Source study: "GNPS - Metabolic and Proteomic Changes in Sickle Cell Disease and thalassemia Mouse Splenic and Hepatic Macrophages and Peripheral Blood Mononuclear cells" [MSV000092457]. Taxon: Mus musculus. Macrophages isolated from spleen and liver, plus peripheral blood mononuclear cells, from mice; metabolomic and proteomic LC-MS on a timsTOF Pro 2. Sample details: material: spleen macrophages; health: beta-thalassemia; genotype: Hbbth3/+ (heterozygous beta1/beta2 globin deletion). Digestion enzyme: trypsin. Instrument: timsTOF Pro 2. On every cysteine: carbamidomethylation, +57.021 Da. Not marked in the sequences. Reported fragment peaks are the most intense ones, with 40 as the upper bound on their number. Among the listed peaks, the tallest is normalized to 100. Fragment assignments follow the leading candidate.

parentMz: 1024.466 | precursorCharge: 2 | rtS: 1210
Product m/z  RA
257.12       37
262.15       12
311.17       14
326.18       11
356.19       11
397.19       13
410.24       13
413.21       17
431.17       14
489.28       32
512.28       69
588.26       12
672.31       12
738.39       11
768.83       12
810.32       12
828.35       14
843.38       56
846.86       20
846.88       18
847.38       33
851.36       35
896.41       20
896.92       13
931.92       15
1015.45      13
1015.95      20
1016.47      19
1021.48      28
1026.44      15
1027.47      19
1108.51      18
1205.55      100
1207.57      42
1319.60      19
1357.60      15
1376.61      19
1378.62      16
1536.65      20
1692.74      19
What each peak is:
y2 +SR: 262.15
y4 +NI: 489.28
y7 +CSD: 851.36
y9 +GL: 1021.48
y10 +S: 1108.51
y11 +P: 1205.55
y12 +N: 1319.60
y13 +G: 1376.61
y14 +C: 1536.65
y14++: 768.83
y16 +GV: 1692.74
y16++: 846.88
y17++ +V: 896.41
y18++ +A: 931.92
b3 +ANA: 257.12
b4 +V: 356.19
b5 +G: 413.21
b6 +V: 512.28
b7 +C: 672.31
b9 +GN: 843.38
b11 +PS: 1027.47
b14 +GLC: 1357.60
precursor-H2O++: 1015.45
precursor-NH3++: 1015.95
internal VCGN: 431.17
y16++ M+1: 847.38
Call: ANAVGVCGNPSGLCSDNISR
Posterior probability: 99%
PTMs: only the fixed ones; Calculated monoisotopic mass: 2046.9211 Da; Share of listed intensity explained: 75%; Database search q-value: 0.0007; Order not shown by the fragments: A1-N2, G12-L13, S15-D16, N17-I18, S19-R20